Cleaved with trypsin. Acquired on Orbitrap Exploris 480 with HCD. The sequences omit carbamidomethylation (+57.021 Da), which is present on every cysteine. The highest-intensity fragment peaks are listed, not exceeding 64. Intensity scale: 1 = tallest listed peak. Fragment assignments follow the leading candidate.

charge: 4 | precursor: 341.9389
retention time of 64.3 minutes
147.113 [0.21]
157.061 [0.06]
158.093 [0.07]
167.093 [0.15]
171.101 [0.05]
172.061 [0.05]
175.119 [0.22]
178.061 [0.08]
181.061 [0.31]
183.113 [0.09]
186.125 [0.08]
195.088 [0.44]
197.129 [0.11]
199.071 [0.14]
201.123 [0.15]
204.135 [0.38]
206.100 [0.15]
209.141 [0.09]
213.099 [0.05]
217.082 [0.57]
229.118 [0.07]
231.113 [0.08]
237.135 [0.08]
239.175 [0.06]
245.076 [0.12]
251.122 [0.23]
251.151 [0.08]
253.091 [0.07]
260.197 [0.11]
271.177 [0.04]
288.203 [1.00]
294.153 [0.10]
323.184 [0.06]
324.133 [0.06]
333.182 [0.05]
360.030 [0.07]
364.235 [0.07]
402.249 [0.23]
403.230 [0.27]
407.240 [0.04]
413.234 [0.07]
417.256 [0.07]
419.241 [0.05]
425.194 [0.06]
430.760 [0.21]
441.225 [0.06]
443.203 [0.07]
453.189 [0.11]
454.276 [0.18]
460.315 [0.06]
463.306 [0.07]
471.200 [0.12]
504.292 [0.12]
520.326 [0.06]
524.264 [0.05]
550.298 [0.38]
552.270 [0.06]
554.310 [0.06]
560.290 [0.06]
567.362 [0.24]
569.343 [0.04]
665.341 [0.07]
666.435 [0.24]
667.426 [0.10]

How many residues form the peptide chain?
12 residues long.

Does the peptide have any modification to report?
No, there is none to report.

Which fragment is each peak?
y1 147.113; y2 204.135; y3++ 171.101; y4 454.276; y5 567.362; y6 666.435; y7++ 402.249; y8++ 430.760; y9++ 504.292; b2 229.118; y2-H2O 186.125; y3-H2O 323.184; a2 201.123; LLH internal 364.235; GHVL internal 407.240; FGHV internal 441.225; HVLL internal 463.306; EFGH internal 471.200

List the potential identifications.
LDEFGHVLLHGK
ID confidence: 0.99

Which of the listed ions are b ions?
b2.